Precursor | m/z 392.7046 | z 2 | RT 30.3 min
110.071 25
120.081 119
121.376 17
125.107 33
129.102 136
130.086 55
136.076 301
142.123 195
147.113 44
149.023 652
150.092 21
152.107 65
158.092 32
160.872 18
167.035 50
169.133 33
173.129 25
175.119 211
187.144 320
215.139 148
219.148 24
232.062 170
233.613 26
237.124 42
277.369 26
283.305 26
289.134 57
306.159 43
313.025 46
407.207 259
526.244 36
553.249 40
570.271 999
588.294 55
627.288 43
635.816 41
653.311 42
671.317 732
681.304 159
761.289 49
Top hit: LTYTMR - 99%
Calculated monoisotopic mass: 783.3949 Da
Error: -0.3 ppm
Matched intensity: 59%
Bonds covered: 5 of 5
Neutral mass: 783.395 Da
Peaks accounted for:
136.076 Y immonium
158.092 y1-NH3
175.119 y1
187.144 a2
215.139 b2
289.134 y2-NH3
306.159 y2
407.207 y3
553.249 y4-NH3
570.271 y4
653.311 y5-H2O
671.317 y5

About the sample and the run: The sample material stems from Homo sapiens. The peptides result from digestion with trypsin. Fragmentation | HCD.